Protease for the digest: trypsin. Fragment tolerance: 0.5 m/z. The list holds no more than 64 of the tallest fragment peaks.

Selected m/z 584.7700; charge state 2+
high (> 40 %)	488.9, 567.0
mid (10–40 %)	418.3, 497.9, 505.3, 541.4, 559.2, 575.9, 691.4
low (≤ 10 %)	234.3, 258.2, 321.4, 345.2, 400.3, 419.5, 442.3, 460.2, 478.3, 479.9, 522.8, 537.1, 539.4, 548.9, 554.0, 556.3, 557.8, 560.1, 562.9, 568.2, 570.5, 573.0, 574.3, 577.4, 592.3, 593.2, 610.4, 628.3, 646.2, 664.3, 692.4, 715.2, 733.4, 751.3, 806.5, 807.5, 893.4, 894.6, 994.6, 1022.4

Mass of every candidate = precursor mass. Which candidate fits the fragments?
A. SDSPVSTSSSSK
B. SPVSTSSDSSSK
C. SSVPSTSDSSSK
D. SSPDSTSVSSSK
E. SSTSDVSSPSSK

Answer: E

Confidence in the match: 0.99
Fragment annotation:
418.3 → y4
419.5 → y4 M+1
460.2 → b5-H2O
478.3 → b5
488.9 → y10-H2O^2
497.9 → y10^2
505.3 → y5
541.4 → y11^2
559.2 → b6-H2O
560.1 → b6-H2O M+1
575.9 → precursor-H2O^2
577.4 → b6
592.3 → y6
593.2 → y6 M+1
646.2 → b7-H2O
664.3 → b7
691.4 → y7
692.4 → y7 M+1
733.4 → b8-H2O
751.3 → b8
806.5 → y8
807.5 → y8 M+1
893.4 → y9
894.6 → y9 M+1
994.6 → y10